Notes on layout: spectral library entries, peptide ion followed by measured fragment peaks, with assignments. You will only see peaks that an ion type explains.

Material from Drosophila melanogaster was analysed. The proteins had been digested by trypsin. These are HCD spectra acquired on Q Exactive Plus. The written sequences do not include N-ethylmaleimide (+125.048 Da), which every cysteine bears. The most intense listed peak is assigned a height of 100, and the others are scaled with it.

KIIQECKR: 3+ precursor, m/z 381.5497
84.045=12.3 = imm E-H2O
84.081=100.0 = imm K-NH3
86.097=63.1 = imm L/I
101.071=6.9 = imm Q
101.108=2.2 = a1
102.055=6.8 = imm E
112.087=3.9 = imm R-NH3
175.119=14.7 = y1
225.160=5.8 = b2-NH3
233.165=2.5 = b4-H2O 2+
242.186=1.6 = b2
266.139=15.1 = y3 2+
303.214=4.8 = y2
321.655=1.6 = y4-H2O 2+
338.242=2.1 = b3-NH3
355.269=2.5 = b3
375.874=47.7 = prec-NH3 3+
385.685=5.5 = y5-H2O 2+
386.176=9.7 = y5-NH3 2+
394.691=6.1 = y5 2+
451.232=24.9 = y6 2+
466.303=2.8 = b4-NH3
507.774=29.6 = y7 2+
531.270=7.4 = y3
595.346=2.8 = b5-NH3
660.314=12.1 = y4
770.360=1.9 = y5-H2O
771.347=5.1 = y5-NH3
788.373=16.9 = y5
901.453=2.1 = y6
902.454=2.2 = y6 isotope
Certainty: 0.99

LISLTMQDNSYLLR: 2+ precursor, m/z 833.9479
136.076=80.6 = imm Y
175.119=77.2 = y1
199.181=100.0 = a2
227.175=68.5 = b2
288.203=19.6 = y2
296.197=40.0 = b3-H2O
314.208=43.3 = b3
409.281=18.3 = b4-H2O
570.280=15.7 = y9 2+
765.427=27.1 = y6
880.453=62.6 = y7
1008.515=76.3 = y8
1139.544=87.5 = y9
1440.714=92.7 = y12
Certainty: 0.99

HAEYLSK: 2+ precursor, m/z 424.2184
60.045=17.9 = imm S
84.045=6.1 = imm E-H2O
84.081=62.1 = imm K-NH3
86.097=62.1 = imm L/I
101.108=5.5 = imm K
102.055=7.5 = imm E
110.072=93.6 = imm H
129.102=95.4 = y1-H2O
130.087=33.2 = y1-NH3
136.076=10.7 = imm Y
147.113=100.0 = y1
173.092=10.9 = internal-AE-CO
181.108=11.9 = a2
201.087=8.1 = internal-AE
209.104=39.3 = b2
216.134=23.8 = y2-H2O
234.145=33.7 = y2
249.160=19.2 = internal-YL-CO
277.155=5.4 = internal-YL
338.146=9.0 = b3
347.228=4.3 = y3
415.217=9.2 = prec-H2O 2+
473.216=4.9 = a4
501.210=19.9 = b4
510.291=4.0 = y4
586.299=4.6 = a5
614.293=8.9 = b5
639.334=8.4 = y5
683.318=3.6 = b6-H2O
701.327=8.2 = b6
710.374=19.6 = y6
Certainty: 0.99

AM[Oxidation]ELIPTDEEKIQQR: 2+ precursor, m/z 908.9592
155.082=2.6 = b2-CH4SO
175.119=3.8 = y1
219.080=9.3 = b2
277.086=3.2 = internal-M[Oxidation]E
348.123=19.6 = b3
397.208=5.4 = b4-CH4SO
431.237=3.8 = y3
433.212=8.9 = a4
461.207=45.0 = b4
510.292=4.4 = b5-CH4SO
546.296=7.0 = a5
574.291=15.0 = b5
622.318=13.2 = y10 2+
672.413=2.5 = y5
678.859=4.6 = y11 2+
735.403=2.7 = y12 2+
799.924=2.3 = y13 2+
801.452=2.5 = y6
876.960=15.6 = prec-CH4SO 2+
930.504=4.0 = y7
1226.606=2.8 = y10-NH3
1243.628=100.0 = y10
1356.713=9.1 = y11
1469.800=3.6 = y12
Certainty: 0.99

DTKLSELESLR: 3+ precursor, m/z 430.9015
102.055=56.2 = imm E
158.093=9.3 = y1-NH3
175.119=84.9 = y1
189.087=12.4 = a2
199.071=5.7 = b2-H2O
217.082=11.0 = b2
271.176=6.2 = y2-NH3
288.203=18.0 = y2
309.185=6.0 = y5 2+
328.666=9.7 = b6-H2O 2+
375.235=91.9 = y3
440.251=12.4 = b4-H2O
458.261=18.0 = b4
486.266=23.2 = y4-H2O
504.278=100.0 = y4
545.293=9.4 = b5
617.362=27.7 = y5
656.325=20.3 = b6-H2O
674.335=30.9 = b6
Certainty: 0.99

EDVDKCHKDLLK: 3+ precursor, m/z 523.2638
110.072=9.4 = imm H
129.102=46.5 = y1-H2O
130.086=22.4 = y1-NH3
147.113=32.3 = y1
217.082=2.6 = a2
227.066=4.7 = b2-H2O
245.077=6.4 = b2
260.197=5.7 = y2
373.281=6.0 = y3
381.188=2.4 = internal-HKD
441.909=8.8 = y10 3+
470.298=2.6 = y4-H2O
488.308=5.7 = y4
491.264=3.9 = y7 2+
517.261=100.0 = prec-H2O 3+
531.737=6.9 = b8-H2O 2+
555.310=15.4 = y8 2+
589.252=8.4 = b9-H2O 2+
612.827=14.5 = y9 2+
616.405=5.6 = y5
645.794=13.1 = b10-H2O 2+
662.360=12.7 = y10 2+
702.336=22.1 = b11-H2O 2+
711.340=8.1 = b11 2+
719.871=10.5 = y11 2+
934.366=2.4 = b7-H2O
963.513=2.3 = y7-H2O
981.520=3.8 = y7
Certainty: 0.99